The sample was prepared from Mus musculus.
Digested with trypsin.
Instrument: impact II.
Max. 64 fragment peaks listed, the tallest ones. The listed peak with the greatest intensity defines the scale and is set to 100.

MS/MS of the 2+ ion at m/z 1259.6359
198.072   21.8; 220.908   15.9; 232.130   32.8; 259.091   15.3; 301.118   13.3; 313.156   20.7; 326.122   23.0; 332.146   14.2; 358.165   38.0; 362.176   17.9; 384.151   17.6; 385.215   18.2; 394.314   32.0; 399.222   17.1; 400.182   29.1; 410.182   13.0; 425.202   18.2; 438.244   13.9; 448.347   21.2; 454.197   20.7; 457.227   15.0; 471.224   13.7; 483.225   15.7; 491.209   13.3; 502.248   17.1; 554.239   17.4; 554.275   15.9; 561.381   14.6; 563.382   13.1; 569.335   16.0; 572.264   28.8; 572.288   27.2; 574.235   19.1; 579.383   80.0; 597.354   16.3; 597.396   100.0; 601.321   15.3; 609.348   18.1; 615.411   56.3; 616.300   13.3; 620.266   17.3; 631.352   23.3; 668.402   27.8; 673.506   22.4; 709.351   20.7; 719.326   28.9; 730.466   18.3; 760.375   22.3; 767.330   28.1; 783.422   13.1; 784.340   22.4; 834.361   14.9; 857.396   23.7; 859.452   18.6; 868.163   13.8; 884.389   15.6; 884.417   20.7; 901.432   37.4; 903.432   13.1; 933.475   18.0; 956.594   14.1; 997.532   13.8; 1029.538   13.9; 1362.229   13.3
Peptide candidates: {"GENVATTEVADIVGLVDFVEEVNV": "60%", "none of these": "40%"}
Measured neutral mass: 2517.257 Da
Peaks accounted for:
232.13: y2
301.12: b3
400.18: b4
454.20: b5-NH3
471.22: b5
572.26: b6
784.34: b8-H2O
884.39: b9-NH3
901.43: b9